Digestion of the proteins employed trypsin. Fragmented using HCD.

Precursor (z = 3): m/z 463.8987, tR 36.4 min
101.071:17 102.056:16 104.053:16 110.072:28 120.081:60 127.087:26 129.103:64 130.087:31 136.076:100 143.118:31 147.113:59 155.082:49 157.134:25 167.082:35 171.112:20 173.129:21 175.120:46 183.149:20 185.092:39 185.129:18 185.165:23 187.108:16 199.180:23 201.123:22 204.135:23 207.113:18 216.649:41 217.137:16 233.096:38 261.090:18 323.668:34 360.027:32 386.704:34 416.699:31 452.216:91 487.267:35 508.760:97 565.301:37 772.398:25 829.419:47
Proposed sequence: EMILAEN(+0.98)AEGRR (moderate)
Neutral mass: 1388.674 Da
Marked peaks: 175.120 is y1 | 416.699 is y7^2 | 452.216 is y8^2 | 508.760 is y9^2 | 565.301 is y10^2 | 261.090 is b2 | 102.056 is a1 | 233.096 is a2 | 104.053 is imm. M